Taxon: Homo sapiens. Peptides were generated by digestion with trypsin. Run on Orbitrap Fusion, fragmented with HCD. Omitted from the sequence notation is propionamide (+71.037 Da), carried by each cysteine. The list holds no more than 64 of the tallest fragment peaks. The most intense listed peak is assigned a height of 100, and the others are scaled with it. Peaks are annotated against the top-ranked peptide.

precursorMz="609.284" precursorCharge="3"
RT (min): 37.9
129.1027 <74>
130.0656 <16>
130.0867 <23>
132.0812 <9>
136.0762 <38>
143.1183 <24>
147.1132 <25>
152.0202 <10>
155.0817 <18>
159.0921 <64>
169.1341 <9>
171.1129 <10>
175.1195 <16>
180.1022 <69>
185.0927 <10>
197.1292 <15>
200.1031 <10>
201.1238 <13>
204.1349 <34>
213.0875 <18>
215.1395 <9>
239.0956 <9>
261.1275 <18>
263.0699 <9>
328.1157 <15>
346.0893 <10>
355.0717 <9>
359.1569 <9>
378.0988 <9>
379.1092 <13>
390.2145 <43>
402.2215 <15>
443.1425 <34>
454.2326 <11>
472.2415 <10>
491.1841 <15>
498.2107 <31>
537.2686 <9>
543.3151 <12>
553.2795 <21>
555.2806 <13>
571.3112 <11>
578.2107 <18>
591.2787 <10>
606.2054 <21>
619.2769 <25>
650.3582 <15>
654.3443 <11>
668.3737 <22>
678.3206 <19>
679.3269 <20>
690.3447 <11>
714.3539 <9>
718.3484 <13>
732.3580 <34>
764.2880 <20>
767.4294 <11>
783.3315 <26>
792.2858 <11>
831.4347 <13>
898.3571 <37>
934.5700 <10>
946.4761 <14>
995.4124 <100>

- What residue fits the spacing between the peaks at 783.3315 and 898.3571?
  The match is aspartate (D): gap 115.0256, residue mass 115.0269.

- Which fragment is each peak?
  147.1132: y1; 204.1349: y2; 390.2145: y3; 553.2795: y4; 783.3315: y6; 898.3571: y7; 995.4124: y8; 498.2107: y8++; 261.1275: b2; 491.1841: b4; 619.2769: b5; 732.3580: b6; 831.4347: b7; 129.1027: y1-H2O; 130.0867: y1-NH3; 197.1292: b2-CH4SO; 555.2806: b5-CH4SO; 714.3539: b6-H2O; 767.4294: b7-CH4SO; 591.2787: a5; 185.0927: internal-PD-CO; 213.0875: internal-PD; 263.0699: internal-M(+15.99)D; 328.1157: internal-PDD; 346.0893: internal-DDD; 359.1569: internal-DDK; 378.0988: internal-M(+15.99)DD; 443.1425: internal-PDDD; 472.2415: internal-DDKL; 606.2054: internal-PDDDY; 792.2858: internal-PDDDYW; 136.0762: Imm-Y; 159.0921: Imm-W

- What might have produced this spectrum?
  LM(+15.99)DDKLVPDDDYWGK
Chance of being right: 0.99